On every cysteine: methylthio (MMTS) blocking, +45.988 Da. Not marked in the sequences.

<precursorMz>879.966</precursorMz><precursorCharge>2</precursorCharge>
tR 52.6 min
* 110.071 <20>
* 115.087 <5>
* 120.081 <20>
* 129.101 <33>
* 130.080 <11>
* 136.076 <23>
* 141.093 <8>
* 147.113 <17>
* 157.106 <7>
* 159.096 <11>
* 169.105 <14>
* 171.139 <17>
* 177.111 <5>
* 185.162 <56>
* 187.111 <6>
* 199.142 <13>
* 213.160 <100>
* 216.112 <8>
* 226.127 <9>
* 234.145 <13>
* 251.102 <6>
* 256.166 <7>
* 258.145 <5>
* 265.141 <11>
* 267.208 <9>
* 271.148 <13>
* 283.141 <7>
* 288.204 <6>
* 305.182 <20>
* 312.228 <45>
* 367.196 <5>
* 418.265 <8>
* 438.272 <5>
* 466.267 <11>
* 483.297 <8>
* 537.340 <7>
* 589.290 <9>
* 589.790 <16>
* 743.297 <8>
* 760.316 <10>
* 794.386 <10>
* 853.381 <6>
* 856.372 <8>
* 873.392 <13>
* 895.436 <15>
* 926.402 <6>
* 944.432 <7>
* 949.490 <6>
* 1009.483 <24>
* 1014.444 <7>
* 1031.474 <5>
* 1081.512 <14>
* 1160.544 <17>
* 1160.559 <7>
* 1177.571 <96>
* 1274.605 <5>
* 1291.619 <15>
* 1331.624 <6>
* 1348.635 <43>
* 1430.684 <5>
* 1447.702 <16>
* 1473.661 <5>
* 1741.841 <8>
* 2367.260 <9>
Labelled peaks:
mz,ion
213.16,b2
1177.57,y11
312.23,b3
1348.64,y13
129.10,y1-H2O
1009.48,y9
305.18,y3
1160.54,y11-NH3
147.11,y1
1447.70,y14
895.44,y8
1291.62,y12
199.14,VV internal
234.15,y2
794.39,y7
589.29,y11 2+
418.27,y4
256.17,VVG internal
283.14,NPA internal
1430.68,y14-NH3
Putative peptide: VLVVGNPANTNCLIASK
Est. probability: 0.99
Mods: only the fixed ones; Elemental formula: C75H131N21O23S2; Share of listed intensity explained: 53%; Bond coverage: 12 of 16

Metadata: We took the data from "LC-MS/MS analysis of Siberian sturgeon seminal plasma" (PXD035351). Sample: Acipenser baerii. Sample details: material: seminal plasma; treatment: LH-RH injection. Proteolysis: trypsin. The instrument was Orbitrap Exploris 480.